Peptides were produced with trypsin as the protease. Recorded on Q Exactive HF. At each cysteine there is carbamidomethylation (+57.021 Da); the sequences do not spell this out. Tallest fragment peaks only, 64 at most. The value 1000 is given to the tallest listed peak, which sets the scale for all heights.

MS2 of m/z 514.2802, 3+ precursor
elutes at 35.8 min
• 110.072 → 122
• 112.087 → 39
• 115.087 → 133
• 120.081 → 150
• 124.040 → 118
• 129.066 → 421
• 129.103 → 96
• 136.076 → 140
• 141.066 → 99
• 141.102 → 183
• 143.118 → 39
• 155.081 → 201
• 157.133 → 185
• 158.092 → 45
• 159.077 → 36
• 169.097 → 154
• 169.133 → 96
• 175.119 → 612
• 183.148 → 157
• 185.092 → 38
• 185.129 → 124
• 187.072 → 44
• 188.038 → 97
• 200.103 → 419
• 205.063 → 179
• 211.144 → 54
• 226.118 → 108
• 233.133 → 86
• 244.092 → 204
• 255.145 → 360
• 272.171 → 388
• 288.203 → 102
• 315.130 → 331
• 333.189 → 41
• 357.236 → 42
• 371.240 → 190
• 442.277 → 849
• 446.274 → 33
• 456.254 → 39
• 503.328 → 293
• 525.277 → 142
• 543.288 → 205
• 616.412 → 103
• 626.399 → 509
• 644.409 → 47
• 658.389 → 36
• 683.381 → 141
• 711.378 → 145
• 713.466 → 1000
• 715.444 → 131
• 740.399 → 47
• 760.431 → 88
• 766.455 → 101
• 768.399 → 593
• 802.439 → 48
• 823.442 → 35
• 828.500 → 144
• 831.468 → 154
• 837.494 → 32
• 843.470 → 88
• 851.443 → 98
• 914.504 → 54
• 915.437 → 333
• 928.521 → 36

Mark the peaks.
immonium R-NH3 112.09
y1-NH3 158.09
y1 175.12
int. PAG 226.12
y2-NH3 255.15
y2 272.17
y3 371.24
y4 442.28
b4 456.25
b5-H2O 525.28
b5 543.29
y6 626.40
a7 683.38
b7 711.38
a8 740.40
y8-CH4SO 766.46
b8 768.40
y9-CH4SO 837.49
b9 915.44

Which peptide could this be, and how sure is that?
GRELSPAGM(ox)LAAVPR
Confidence: 0.99
Probably co-isolated: VPASNLLGTR/2 at m/z 514.30, with y3 333.19, y4 446.27, y7 760.43, y8 831.47, y9 928.52